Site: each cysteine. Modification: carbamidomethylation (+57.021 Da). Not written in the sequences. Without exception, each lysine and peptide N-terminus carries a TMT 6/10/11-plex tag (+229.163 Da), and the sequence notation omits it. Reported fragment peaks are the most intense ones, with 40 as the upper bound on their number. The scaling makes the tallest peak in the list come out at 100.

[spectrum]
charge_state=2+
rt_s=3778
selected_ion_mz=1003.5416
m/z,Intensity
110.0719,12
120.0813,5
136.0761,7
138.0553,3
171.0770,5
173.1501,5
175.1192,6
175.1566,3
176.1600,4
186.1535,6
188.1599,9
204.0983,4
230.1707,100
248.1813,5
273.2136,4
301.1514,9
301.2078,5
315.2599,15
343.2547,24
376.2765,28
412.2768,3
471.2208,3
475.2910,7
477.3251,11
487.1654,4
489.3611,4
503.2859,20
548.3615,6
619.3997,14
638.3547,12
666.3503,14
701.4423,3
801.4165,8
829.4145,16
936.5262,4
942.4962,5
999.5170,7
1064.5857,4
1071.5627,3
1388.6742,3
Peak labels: immonium Y = 136.08; whole tag = 230.17; a1 = 315.26; b1 = 343.25; y1 = 376.28; a2 = 475.29; y2 = 477.33; int(CYY) = 487.17; b2 = 503.29; y3 = 548.36; y4 = 619.40; a3 = 638.35; b3 = 666.35; a4 = 801.42; b4 = 829.41; y7 = 936.53; b5 = 942.50; b6 = 999.52; y9 = 1064.59
Proposed sequence: LCYYLGATTDAATK, probability 0.99
PTMs: only the fixed ones
Precursor mass error: +4.5 ppm
Intensity explained: 75%
Bond coverage: 11 of 13
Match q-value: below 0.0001
Neutral mass: 2005.069 Da

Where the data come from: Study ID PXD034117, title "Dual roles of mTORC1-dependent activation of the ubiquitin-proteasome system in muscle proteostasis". This one is from Mus musculus. Experimental condition: material: skeletal muscle. Peptides were generated by digestion with trypsin. The instrument in this experiment was Q Exactive HF.